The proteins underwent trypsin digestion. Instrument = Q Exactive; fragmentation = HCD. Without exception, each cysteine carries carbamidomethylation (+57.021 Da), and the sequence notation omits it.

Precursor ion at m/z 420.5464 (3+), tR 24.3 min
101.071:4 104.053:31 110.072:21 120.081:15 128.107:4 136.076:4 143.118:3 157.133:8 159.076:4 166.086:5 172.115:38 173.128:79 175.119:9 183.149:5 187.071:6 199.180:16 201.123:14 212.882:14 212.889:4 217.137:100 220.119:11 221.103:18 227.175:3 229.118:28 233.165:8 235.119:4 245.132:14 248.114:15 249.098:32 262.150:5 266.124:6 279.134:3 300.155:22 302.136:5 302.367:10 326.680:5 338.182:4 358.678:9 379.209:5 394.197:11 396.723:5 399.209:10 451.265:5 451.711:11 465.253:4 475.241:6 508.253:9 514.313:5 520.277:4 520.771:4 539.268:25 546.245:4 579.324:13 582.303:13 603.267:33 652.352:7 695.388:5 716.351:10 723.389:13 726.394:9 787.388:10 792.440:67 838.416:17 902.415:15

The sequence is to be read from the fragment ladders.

The 3+ precursor ion, m/z 420.5464, has neutral mass 1258.617 Da.

The y ions, taken from the C-terminus, build up from water plus a proton (19.018):
y1 175.119: +156.101 = R
y2 262.150: +87.031 = S
y3 399.209: +137.059 = H
y4 546.245: +147.036 = M(+15.99)
y5 603.267: +57.022 = G
y6 716.351: +113.084 = L/I
y7 787.388: +71.037 = A
y8 902.415: +115.027 = D
End of the y ladder to MH+: 357.21 = an unassigned stretch

So far the sequence reads (357.21 Da)DALGM(ox)HSR, with masses in place of the unread parts. Any L could be I.

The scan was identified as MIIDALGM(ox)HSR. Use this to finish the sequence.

357.21 = MII (calculated 357.209)
Whole peptide: calculated 1258.616 Da, measured 1258.617.

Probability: 99%
Matched peaks:
217.137 a2
603.267 y5
104.053 imm(M)
539.268 y5-64
300.155 int. IDA
110.072 imm(H)
838.416 y8-64
902.415 y8
245.132 b2
723.389 y7-64
451.711 y8(2+)
394.197 y7(2+)
787.388 y7
399.209 y3
716.351 y6
358.678 y6(2+)
175.119 y1
508.253 y9(2+)
652.352 y6-64
262.150 y2
326.680 y6-64(2+)
302.136 y5(2+)
546.245 y4